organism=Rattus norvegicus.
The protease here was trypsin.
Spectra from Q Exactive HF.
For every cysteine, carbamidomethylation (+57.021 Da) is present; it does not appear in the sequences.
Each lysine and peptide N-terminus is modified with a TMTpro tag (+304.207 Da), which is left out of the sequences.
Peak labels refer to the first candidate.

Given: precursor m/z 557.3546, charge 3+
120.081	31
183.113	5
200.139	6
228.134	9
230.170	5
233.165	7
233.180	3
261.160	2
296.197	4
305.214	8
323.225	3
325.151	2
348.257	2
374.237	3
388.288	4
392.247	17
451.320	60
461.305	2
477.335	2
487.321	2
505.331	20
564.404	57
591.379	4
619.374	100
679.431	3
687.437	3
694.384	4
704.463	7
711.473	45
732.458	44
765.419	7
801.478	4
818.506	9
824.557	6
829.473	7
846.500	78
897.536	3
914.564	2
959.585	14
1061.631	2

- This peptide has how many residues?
  9 residues long.

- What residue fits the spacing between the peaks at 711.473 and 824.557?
  A difference of 113.084 is observed; it matches leucine or isoleucine (L/I), residue mass 113.084.

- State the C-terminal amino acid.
  It is lysine (K).

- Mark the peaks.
  451.320 [y1 +K], 564.404 [y2 +L], 711.473 [y3 +F], 824.557 [y4 +I], 392.247 [b1 +S], 505.331 [b2 +L], 619.374 [b3 +N], 732.458 [b4 +L], 846.500 [b5 +N], 959.585 [b6 +I], 487.321 [b2-H2O], 829.473 [b5-NH3], 477.335 [a2], 591.379 [a3], 704.463 [a4], 818.506 [a5], 200.139 [internal LN-CO], 228.134 [internal LN], 233.165 [internal IF-CO], 261.160 [internal IF], 120.081 [Imm-F], 305.214 [cleaved tag]

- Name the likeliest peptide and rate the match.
  SLNLNIFLK - 99%

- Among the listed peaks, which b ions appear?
  b1, b2, b3, b4, b5 and b6.

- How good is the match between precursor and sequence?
  With a calculated m/z of 557.3547, the error comes to -0.2 ppm.